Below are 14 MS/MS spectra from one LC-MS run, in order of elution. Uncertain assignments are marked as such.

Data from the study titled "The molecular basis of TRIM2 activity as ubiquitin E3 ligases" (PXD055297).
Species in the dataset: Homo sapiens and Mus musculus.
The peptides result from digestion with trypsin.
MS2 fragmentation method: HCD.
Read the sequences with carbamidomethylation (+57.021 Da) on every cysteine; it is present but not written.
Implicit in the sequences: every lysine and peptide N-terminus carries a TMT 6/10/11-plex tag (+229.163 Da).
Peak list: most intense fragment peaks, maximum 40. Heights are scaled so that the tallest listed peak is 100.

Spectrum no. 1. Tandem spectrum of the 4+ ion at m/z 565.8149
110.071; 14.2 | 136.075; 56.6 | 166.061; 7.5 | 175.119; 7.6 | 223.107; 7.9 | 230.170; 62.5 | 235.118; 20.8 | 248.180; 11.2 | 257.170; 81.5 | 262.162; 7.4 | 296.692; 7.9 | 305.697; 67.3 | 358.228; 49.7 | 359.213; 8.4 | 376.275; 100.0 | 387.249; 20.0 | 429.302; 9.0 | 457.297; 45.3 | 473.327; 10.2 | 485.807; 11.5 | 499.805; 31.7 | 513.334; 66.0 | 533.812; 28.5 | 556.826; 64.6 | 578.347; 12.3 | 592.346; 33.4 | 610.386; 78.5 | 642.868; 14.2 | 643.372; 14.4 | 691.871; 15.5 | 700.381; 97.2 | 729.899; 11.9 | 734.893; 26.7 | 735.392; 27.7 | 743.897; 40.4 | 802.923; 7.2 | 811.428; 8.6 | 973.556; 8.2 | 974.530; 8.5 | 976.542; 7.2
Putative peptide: EKGPQNATDSYPHK with an M+1 precursor 0.99
Annotation: imm H = 110.071 | imm Y = 136.075 | tag ion = 230.170 | int PH = 235.118 | y2^2+ = 257.170 | y3^2+ = 305.697 | b1 = 359.213 | y1 = 376.275 | b3^2+ = 387.249 | b5^2+ = 499.805 | y2 = 513.334 | b6^2+ = 556.826 | b7^2+ = 592.346 | y3 = 610.386 | b8^2+ = 642.868 | b8^2+ M+1 = 643.372 | b9-NH3^2+ = 691.871 | b9^2+ = 700.381 | b10-H2O^2+ = 734.893 | b10-H2O^2+ M+1 = 735.392 | b10^2+ = 743.897

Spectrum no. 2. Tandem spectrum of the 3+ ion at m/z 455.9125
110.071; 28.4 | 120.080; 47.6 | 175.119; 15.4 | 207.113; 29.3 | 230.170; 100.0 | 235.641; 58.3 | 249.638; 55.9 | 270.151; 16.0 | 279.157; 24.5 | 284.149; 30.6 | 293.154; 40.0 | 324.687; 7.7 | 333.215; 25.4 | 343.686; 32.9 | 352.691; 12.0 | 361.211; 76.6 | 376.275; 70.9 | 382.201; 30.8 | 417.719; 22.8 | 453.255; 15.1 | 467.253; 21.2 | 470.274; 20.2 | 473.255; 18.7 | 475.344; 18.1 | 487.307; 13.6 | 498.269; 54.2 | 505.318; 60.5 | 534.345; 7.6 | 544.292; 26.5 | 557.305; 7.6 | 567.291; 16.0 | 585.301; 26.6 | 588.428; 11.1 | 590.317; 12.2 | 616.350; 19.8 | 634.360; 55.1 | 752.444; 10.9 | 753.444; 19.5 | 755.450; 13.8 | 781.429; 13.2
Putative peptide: MHSFEEK 0.99
Annotation: imm H = 110.071 | imm F = 120.080 | tag ion = 230.170 | b2^2+ = 249.638 | b3-H2O^2+ = 284.149 | b3^2+ = 293.154 | a1 = 333.215 | b1 = 361.211 | y1 = 376.275 | a2 = 470.274 | y2-H2O = 487.307 | b2 = 498.269 | y2 = 505.318 | a3 = 557.305 | b3-H2O = 567.291 | b3 = 585.301 | y3-H2O = 616.350 | y3 = 634.360 | y4 = 781.429

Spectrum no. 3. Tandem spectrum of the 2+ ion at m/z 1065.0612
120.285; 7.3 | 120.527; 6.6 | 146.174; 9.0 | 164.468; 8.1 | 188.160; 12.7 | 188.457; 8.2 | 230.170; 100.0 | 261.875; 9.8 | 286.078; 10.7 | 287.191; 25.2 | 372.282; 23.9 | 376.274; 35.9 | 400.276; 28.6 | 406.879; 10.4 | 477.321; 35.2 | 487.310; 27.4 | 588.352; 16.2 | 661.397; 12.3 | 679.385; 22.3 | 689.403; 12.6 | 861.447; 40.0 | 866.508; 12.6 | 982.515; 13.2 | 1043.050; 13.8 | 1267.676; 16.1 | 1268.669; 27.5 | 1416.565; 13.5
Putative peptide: GLSTTGN[Deamidated]SSLNSTSNTK with an M+1 precursor 0.60; or GLSTTGNSSLNSTSN[Deamidated]TK with an M+1 precursor 0.30
Annotation for the first candidate: tag ion = 230.170 | b1 = 287.191 | a2 = 372.282 | y1 = 376.274 | b2 = 400.276 | y2 = 477.321 | b3 = 487.310 | b4 = 588.352 | b5 = 689.403 | b7 = 861.447 | y10 = 1267.676 | y10 M+1 = 1268.669

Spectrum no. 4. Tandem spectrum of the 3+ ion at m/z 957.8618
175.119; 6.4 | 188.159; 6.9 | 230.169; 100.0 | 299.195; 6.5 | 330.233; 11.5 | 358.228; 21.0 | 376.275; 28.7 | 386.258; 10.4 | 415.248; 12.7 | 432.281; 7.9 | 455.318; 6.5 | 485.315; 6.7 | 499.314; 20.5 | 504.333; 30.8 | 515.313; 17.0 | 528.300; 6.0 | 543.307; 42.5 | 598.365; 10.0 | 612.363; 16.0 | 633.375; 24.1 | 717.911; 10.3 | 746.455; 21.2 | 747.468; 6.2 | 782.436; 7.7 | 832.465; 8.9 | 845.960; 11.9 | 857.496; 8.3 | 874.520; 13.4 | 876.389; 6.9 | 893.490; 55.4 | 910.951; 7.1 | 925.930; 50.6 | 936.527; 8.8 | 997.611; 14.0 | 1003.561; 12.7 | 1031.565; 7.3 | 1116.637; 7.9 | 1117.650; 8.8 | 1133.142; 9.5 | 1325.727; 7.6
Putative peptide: QGQPKPEM[Oxidation]QQQLEQLEQK with an M+1 precursor 0.98
Annotation: tag ion = 230.169 | a1 = 330.233 | b1 = 358.228 | y1 = 376.275 | b2 = 415.248 | int PK = 455.318 | b5^2+ = 499.314 | y2 = 504.333 | a3 = 515.313 | b3 = 543.307 | b7^2+ = 612.363 | y3 = 633.375 | y4 = 746.455 | y5-NH3 = 857.496 | y5 = 874.520 | b5 = 997.611 | y6 = 1003.561 | y7 = 1116.637 | y7 M+1 = 1117.650

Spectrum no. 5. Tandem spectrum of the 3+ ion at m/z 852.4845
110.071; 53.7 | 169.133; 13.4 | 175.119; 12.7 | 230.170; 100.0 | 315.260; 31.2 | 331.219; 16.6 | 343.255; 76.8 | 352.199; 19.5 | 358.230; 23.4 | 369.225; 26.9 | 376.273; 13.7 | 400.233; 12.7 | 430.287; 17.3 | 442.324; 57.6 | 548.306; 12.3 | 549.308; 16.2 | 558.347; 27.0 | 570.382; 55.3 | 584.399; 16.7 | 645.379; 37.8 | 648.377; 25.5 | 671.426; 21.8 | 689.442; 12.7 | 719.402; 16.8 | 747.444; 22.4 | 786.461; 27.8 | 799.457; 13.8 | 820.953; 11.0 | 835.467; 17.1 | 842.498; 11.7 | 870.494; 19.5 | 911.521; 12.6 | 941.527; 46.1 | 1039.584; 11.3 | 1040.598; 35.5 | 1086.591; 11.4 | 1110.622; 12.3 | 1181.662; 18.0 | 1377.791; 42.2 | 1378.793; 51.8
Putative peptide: TVQSPGAAVHPVAAQSTGVVVPPR with an M+1 precursor 0.99
Annotation: imm H = 110.071 | y1 = 175.119 | tag ion = 230.170 | b1 = 331.219 | y3-NH3 = 352.199 | y3 = 369.225 | b2 = 430.287 | b3 = 558.347 | b4 = 645.379 | b6 = 799.457 | a7 = 842.498 | b7 = 870.494 | y9 = 911.521 | b8 = 941.527 | y10 = 1039.584 | b9 = 1040.598 | y11 = 1110.622 | y12 = 1181.662 | y14 = 1377.791 | y14 M+1 = 1378.793

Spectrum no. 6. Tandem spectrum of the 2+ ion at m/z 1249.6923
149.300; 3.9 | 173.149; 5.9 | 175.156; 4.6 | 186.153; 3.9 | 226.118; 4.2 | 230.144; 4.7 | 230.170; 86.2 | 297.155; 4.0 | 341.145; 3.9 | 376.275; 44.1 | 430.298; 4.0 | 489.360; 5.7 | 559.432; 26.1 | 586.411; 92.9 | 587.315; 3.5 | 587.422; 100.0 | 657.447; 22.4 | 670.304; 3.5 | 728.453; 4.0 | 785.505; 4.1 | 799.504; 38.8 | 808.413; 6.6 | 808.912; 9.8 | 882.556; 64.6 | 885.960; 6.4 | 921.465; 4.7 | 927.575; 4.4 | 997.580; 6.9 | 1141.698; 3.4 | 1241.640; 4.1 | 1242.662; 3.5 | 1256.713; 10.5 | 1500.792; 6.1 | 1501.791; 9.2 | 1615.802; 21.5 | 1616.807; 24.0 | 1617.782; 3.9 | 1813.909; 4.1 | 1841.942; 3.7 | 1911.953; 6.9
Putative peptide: KPDQTLDEDDPGAAPLK with an M+1 precursor 0.99
Annotation: int PGA = 226.118 | tag ion = 230.170 | int PGAA = 297.155 | int PDQ = 341.145 | y1 = 376.275 | y2 = 489.360 | a1 = 559.432 | y3 = 586.411 | b1 = 587.422 | y4 = 657.447 | int PDQTLD = 670.304 | y6 = 785.505 | b3 = 799.504 | b10^2+ = 808.413 | b10^2+ M+1 = 808.912 | y7 = 882.556 | b4 = 927.575 | y8 = 997.580 | b6 = 1141.698 | y10 = 1241.640 | b7 = 1256.713 | b9 = 1500.792 | b9 M+1 = 1501.791 | b10 = 1615.802 | b10 M+1 = 1616.807 | y15 = 1813.909 | b14 = 1911.953

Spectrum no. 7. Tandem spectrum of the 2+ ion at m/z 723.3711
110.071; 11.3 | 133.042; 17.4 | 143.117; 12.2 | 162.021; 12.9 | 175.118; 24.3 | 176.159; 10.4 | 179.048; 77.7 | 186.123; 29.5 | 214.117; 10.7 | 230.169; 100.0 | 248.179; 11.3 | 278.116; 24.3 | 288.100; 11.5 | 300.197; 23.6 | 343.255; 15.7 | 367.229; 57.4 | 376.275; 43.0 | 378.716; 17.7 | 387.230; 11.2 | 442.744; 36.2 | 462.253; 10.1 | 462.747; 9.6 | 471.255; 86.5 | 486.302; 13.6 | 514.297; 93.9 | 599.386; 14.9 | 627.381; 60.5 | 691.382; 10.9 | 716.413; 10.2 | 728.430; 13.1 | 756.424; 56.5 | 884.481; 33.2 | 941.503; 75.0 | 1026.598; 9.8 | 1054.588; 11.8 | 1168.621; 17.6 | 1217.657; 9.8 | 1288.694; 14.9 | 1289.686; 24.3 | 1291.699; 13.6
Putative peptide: HFIEQGINVC 0.99
Annotation: imm H = 110.071 | imm C(cam) = 133.042 | y1 = 179.048 | int NV-CO = 186.123 | int NV = 214.117 | tag ion = 230.169 | y2 = 278.116 | b1 = 367.229 | b5^2+ = 442.744 | b6-H2O^2+ = 462.253 | b6-NH3^2+ = 462.747 | b6^2+ = 471.255 | a2 = 486.302 | b2 = 514.297 | a3 = 599.386 | b3 = 627.381 | a4 = 728.430 | b4 = 756.424 | b5 = 884.481 | b6 = 941.503 | a7 = 1026.598 | b7 = 1054.588 | b8 = 1168.621

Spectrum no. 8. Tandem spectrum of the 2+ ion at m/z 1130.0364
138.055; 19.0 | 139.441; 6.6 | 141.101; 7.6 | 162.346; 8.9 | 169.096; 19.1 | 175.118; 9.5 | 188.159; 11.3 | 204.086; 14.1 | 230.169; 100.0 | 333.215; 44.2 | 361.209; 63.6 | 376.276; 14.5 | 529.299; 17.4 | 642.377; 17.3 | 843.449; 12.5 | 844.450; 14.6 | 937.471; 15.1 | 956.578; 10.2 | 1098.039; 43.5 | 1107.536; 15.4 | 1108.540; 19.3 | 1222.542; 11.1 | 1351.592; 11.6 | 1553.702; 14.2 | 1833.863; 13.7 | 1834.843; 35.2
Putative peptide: MPAISDQDM[Oxidation]SAYLAEQSR with an M+1 precursor 0.90
Annotation: y1 = 175.118 | tag ion = 230.169 | a1 = 333.215 | b1 = 361.209 | b3 = 529.299 | b4 = 642.377 | b6 = 844.450 | y8 = 937.471 | y10-CH4SO = 1107.536 | y10-CH4SO M+1 = 1108.540 | y17-CH4SO = 1833.863

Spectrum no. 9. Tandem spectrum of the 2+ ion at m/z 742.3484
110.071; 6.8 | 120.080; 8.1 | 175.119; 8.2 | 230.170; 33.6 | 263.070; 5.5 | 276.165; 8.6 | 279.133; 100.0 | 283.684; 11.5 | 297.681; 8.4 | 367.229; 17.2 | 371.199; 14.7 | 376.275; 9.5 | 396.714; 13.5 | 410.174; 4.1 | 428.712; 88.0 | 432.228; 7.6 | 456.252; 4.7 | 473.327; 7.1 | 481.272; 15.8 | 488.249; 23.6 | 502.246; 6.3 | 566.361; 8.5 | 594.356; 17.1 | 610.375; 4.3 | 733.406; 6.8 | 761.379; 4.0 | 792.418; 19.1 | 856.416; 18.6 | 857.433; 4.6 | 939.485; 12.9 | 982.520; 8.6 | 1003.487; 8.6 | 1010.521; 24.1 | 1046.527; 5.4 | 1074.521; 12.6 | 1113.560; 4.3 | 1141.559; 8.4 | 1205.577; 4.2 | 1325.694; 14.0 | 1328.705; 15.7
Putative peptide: HNIM[Oxidation]DFAMPY 0.99
Annotation: imm H = 110.071 | imm F = 120.080 | tag ion = 230.170 | int M[Oxidation]D = 263.070 | y2 = 279.133 | b1 = 367.229 | y3 = 410.174 | b5^2+ = 428.712 | b2 = 481.272 | b6^2+ = 502.246 | a3 = 566.361 | b3 = 594.356 | b5-CH4SO = 792.418 | b5 = 856.416 | b6-CH4SO = 939.485 | b6 = 1003.487 | b7-CH4SO = 1010.521 | a7 = 1046.527 | b7 = 1074.521 | b8-CH4SO = 1141.559

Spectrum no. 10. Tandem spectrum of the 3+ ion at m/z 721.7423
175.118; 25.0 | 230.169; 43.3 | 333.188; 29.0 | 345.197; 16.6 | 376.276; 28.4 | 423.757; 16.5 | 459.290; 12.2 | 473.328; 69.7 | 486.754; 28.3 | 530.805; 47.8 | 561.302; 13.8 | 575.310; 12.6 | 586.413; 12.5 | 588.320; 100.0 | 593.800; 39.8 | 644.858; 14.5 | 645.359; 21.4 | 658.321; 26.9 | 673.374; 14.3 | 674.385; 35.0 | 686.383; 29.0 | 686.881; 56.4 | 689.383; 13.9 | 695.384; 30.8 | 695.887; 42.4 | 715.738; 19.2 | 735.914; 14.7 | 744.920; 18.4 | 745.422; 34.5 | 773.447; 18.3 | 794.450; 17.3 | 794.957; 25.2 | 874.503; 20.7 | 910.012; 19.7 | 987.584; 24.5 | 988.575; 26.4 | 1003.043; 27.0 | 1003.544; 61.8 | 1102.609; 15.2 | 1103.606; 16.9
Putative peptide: DKGSVDDLTVVLESAR with an M+1 precursor 0.99
Annotation: y1 = 175.118 | tag ion = 230.169 | y3 = 333.188 | b1 = 345.197 | b4^2+ = 423.757 | b6^2+ = 530.805 | y5 = 575.310 | b7^2+ = 588.320 | b8^2+ = 644.858 | b8^2+ M+1 = 645.359 | y6 = 674.385 | b9-H2O^2+ = 686.383 | b9-NH3^2+ = 686.881 | b9^2+ = 695.384 | b9^2+ M+1 = 695.887 | p-NH3^3+ = 715.738 | b10-H2O^2+ = 735.914 | b10^2+ = 744.920 | b10^2+ M+1 = 745.422 | y7 = 773.447 | b11^2+ = 794.450 | b11^2+ M+1 = 794.957 | y8 = 874.503 | y9 = 987.584 | y10 = 1102.609 | y10 M+1 = 1103.606

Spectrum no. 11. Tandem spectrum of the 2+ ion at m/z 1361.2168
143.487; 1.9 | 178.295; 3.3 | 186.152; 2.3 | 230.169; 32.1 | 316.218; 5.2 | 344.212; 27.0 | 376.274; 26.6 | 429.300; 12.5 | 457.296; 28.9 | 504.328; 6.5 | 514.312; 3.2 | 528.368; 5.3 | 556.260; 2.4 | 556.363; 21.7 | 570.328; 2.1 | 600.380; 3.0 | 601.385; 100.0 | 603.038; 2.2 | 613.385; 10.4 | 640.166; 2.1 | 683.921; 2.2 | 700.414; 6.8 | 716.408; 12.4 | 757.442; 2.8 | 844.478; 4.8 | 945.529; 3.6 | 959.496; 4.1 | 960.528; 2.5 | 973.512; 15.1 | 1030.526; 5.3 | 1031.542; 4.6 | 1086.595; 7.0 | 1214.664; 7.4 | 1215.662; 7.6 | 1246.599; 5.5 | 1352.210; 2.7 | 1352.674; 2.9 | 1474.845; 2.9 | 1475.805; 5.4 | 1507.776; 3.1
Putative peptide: NLVGSGSEIQFLSEAQDDPQK with an M+1 precursor 0.99
Annotation: tag ion = 230.169 | a1 = 316.218 | b1 = 344.212 | y1 = 376.274 | a2 = 429.300 | b2 = 457.296 | y2 = 504.328 | a3 = 528.368 | b3 = 556.363 | y3 = 601.385 | b4 = 613.385 | b5 = 700.414 | y4 = 716.408 | b6 = 757.442 | y6 = 959.496 | b8 = 973.512 | y7 = 1030.526 | b9 = 1086.595 | b10 = 1214.664 | b10 M+1 = 1215.662 | y9 = 1246.599

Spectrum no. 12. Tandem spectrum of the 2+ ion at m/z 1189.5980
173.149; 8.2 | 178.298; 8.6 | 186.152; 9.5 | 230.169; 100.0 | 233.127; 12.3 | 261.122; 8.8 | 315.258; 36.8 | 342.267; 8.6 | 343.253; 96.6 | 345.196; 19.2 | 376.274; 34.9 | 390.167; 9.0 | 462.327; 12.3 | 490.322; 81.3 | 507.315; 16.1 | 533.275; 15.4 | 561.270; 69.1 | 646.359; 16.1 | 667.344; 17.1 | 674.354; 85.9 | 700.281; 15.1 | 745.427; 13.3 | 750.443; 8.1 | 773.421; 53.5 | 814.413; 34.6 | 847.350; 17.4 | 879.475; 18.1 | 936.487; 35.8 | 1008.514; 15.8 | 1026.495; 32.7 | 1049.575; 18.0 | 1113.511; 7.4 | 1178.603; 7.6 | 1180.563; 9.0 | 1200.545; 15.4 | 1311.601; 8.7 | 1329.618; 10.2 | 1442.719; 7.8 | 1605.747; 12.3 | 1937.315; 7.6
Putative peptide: DSELVYLQSSPDFCMK with an M+1 precursor 0.55; or DSELVYLQ[Deamidated]SSPDFCMK 0.40
Deamidation and a 13C precursor both add about 1 Da.
Annotation for the first candidate: tag ion = 230.169 | b1 = 345.196 | y1 = 376.274 | y2 = 507.315 | a3 = 533.275 | b3 = 561.270 | a4 = 646.359 | y3 = 667.344 | b4 = 674.354 | a5 = 745.427 | b5 = 773.421 | y4 = 814.413 | b6 = 936.487 | y6 = 1026.495 | b7 = 1049.575 | y8 = 1200.545

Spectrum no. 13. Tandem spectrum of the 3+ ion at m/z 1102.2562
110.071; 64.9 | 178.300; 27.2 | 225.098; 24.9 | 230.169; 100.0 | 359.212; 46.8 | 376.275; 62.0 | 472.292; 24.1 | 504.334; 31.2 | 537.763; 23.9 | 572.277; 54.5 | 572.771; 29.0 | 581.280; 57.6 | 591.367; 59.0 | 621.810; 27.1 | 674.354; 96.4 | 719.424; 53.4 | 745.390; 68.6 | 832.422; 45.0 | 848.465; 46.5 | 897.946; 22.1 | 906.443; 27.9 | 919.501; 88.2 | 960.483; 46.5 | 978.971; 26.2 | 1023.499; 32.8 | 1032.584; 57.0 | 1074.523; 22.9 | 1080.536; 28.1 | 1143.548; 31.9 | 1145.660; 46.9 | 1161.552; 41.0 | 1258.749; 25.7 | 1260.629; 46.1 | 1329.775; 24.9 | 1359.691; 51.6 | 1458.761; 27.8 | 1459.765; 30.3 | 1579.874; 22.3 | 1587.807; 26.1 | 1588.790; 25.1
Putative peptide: ELSDASQNSVVVEHSYALLLAEQSQK with an M+1 precursor 0.99
Annotation: imm H = 110.071 | int HS = 225.098 | tag ion = 230.169 | b1 = 359.212 | y1 = 376.275 | b2 = 472.292 | y2 = 504.334 | y3 = 591.367 | b4 = 674.354 | y4 = 719.424 | b5 = 745.390 | b6 = 832.422 | y5 = 848.465 | b15-NH3^2+ = 897.946 | b15^2+ = 906.443 | y6 = 919.501 | b7 = 960.483 | b16-H2O^2+ = 978.971 | b17^2+ = 1023.499 | y7 = 1032.584 | b8 = 1074.523 | b9-H2O = 1143.548 | y8 = 1145.660 | b9 = 1161.552 | y9 = 1258.749 | b10 = 1260.629 | y10 = 1329.775 | b11 = 1359.691 | b12 = 1458.761 | b12 M+1 = 1459.765 | y12 = 1579.874 | b13 = 1587.807

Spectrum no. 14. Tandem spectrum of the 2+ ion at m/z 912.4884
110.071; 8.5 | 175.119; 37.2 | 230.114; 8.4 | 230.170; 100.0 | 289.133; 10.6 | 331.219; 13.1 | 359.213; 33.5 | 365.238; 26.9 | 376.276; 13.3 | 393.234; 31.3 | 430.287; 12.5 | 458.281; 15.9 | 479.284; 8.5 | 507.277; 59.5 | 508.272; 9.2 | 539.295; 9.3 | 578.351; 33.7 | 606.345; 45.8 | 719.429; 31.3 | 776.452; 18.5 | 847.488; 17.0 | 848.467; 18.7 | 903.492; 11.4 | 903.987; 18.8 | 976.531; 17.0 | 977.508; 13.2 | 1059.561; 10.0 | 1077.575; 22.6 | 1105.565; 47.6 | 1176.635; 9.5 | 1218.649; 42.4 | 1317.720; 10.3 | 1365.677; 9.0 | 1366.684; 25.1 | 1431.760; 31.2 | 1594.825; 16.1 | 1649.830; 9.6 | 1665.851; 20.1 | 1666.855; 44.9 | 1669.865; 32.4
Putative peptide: YNVLGAETVLTQMR 0.90
Annotation: y1 = 175.119 | int TQ = 230.114 | tag ion = 230.170 | y2-NH3 = 289.133 | a1 = 365.238 | b1 = 393.234 | a2 = 479.284 | b2 = 507.277 | a3 = 578.351 | b3 = 606.345 | b4 = 719.429 | b5 = 776.452 | b6 = 847.488 | y7 = 848.467 | p-H2O^2+ = 903.492 | p-NH3^2+ = 903.987 | b7 = 976.531 | y8 = 977.508 | b8-H2O = 1059.561 | b8 = 1077.575 | y10 = 1105.565 | b9 = 1176.635 | y11 = 1218.649 | y12 = 1317.720 | y13 = 1431.760